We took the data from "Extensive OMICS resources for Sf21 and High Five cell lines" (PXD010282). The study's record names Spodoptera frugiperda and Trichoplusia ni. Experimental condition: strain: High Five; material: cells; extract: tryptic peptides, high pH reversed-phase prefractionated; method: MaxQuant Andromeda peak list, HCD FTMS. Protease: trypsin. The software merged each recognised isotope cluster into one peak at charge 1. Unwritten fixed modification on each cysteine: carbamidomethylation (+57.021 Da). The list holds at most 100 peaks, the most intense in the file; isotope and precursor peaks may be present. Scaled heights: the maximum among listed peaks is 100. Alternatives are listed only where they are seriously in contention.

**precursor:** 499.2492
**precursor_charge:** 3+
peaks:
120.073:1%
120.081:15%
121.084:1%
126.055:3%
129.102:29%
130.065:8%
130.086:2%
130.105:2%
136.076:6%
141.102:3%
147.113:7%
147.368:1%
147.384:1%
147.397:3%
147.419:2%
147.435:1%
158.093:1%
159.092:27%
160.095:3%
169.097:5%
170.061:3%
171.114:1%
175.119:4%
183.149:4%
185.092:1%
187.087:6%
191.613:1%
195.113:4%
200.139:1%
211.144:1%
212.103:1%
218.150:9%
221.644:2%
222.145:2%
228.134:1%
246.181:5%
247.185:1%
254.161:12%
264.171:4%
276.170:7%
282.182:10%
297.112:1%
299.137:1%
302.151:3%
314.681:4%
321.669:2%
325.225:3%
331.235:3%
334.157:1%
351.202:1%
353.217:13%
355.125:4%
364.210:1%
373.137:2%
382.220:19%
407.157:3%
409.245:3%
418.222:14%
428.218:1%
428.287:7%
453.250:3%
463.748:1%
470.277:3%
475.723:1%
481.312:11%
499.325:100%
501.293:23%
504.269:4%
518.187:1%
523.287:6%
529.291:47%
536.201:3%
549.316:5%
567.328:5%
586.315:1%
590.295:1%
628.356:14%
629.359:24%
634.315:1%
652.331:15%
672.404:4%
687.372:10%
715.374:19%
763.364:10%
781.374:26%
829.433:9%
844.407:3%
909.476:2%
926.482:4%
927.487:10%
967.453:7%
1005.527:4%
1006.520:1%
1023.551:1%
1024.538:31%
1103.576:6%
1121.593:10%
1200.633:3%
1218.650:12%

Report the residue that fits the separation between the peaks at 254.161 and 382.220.
Taking the difference yields 128.059, in agreement with glutamine (Q), residue mass 128.059.

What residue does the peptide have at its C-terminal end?
The residue is lysine (K).

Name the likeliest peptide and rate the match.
{"RPQFWEENYVK": 0.99}

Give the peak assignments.
529.291: b4, 129.102: y1-H2O, 159.092: imm(W), 781.374: y6, 501.293: a4, 715.374: b5, 382.220: b3, 652.331: y5, 120.081: imm(F), 254.161: b2, 687.372: a5, 763.364: y6-H2O, 967.453: y7, 147.113: y1, 136.076: imm(Y), 523.287: y4, 246.181: y2, 355.125: internal EEN-H2O, 844.407: b6, 409.245: y3, 407.157: internal ENY, 160.095: imm(W) isotope, 536.201: internal EENY, 130.105: y1-H2O isotope, 373.137: internal EEN, 130.086: y1-NH3, 364.210: b3-H2O, 634.315: y5-H2O, 191.613: b3^2, 121.084: imm(F) isotope, 247.185: y2 isotope

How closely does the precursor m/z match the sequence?
Theory gives m/z 499.2491; the error is then +0.1 ppm.

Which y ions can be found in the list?
y1, y2, y3, y4, y5, y6 and y7.

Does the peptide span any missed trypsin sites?
No site was missed.

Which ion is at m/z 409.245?
m/z 409.245 is assigned as y3, that is, the last 3 residues (YVK), charge 1+.